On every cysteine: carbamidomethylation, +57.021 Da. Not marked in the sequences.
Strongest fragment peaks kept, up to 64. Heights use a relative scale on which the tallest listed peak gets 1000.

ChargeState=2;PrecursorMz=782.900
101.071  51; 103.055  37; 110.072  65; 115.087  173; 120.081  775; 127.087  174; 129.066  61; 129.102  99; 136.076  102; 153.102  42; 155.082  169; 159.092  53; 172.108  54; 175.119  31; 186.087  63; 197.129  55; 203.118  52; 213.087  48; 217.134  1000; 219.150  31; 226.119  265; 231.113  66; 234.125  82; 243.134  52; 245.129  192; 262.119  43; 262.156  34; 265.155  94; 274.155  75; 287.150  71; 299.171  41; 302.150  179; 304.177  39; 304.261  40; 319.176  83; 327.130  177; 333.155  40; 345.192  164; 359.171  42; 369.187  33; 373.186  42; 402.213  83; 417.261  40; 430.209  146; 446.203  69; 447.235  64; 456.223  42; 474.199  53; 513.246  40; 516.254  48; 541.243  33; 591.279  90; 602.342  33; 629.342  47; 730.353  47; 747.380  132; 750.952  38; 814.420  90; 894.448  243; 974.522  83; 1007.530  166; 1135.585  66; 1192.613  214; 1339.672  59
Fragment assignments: 265.155 y2 +FV, 591.279 y5 +PDN, 747.380 y6 +R, 894.448 y7 +F, 1007.530 y8 +L, 1135.585 y9 +Q, 1192.613 y10 +G, 1339.672 y11 +F, 129.066 b2 +AG, 226.119 b3 +P, 373.186 b4 +F, 430.209 b5 +G, 974.522 b9, 730.353 y6-NH3, 541.243 b6-NH3, 101.071 a2, 345.192 a4, 402.213 a5, 299.171 internal-GQL, 302.150 internal-GPF, 327.130 internal-PDN, 333.155 internal-FGQ, 359.171 internal-GPFG, 369.187 internal-RPD, 417.261 internal-LFR, 474.199 internal-PDNF, 516.254 internal-FRPD, 120.081 F immonium
Proposed peptide: AGPFGQLFRPDNFV [99%]
Mods: none
Molecular formula: C74H105N19O19
Explained intensity: 50%
Backbone bonds with an ion: 9 of 13
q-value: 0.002
Measured neutral mass: 1563.785 Da
Specificity: one end was not made by the enzyme
Order not shown by the fragments: A1-G2, P10-N12, F13-V14

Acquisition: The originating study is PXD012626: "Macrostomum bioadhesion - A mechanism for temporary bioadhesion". Source species: Macrostomum lignano. Conditions of this sample: strain: DV1. Protein cleavage by trypsin. The peptide ions were fragmented by HCD; the mass spectrometer was Q Exactive.